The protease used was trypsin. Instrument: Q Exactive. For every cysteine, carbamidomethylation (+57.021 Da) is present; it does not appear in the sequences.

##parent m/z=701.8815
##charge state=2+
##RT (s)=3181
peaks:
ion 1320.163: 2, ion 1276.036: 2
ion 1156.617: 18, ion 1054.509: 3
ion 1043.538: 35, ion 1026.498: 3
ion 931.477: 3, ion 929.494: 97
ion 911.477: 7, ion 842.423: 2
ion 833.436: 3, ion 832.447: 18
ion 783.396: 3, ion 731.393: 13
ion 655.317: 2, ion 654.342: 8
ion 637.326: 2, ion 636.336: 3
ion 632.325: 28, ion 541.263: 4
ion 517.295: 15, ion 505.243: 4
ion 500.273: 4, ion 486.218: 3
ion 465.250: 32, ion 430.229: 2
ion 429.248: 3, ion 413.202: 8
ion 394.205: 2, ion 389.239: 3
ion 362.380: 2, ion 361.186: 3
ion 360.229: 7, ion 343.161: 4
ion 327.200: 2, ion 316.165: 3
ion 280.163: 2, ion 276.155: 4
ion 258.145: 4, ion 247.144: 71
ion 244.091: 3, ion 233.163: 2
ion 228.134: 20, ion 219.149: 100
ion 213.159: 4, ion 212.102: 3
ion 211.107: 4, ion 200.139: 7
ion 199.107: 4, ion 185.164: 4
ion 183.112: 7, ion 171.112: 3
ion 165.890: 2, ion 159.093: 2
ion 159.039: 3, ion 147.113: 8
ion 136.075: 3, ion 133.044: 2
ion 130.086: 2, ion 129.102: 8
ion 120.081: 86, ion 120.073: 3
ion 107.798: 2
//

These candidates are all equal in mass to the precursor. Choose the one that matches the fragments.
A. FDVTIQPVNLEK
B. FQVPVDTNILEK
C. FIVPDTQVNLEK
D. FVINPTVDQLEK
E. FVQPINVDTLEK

D, FVINPTVDQLEK.

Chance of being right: 99%
Ions assigned:
| m/z | ion |
|---|---|
| 120.081 | immonium F |
| 129.102 | y1-H2O |
| 130.086 | y1-NH3 |
| 147.113 | y1 |
| 171.112 | int PT-CO |
| 185.164 | int VI-CO |
| 199.107 | int PT |
| 200.139 | int IN-CO |
| 212.102 | int NP |
| 213.159 | int VI |
| 219.149 | a2 |
| 228.134 | int IN |
| 244.091 | int DQ |
| 247.144 | b2 |
| 258.145 | y2-H2O |
| 276.155 | y2 |
| 327.200 | int VIN |
| 343.161 | int VDQ |
| 360.229 | b3 |
| 389.239 | y3 |
| 413.202 | int PTVD |
| 465.250 | y8++ |
| 486.218 | int DQLE |
| 500.273 | y4-NH3 |
| 517.295 | y4 |
| 541.263 | int PTVDQ |
| 632.325 | y5 |
| 654.342 | int PTVDQL |
| 731.393 | y6 |
| 832.447 | y7 |
| 911.477 | y8-H2O |
| 929.494 | y8 |
| 1043.538 | y9 |
| 1156.617 | y10 |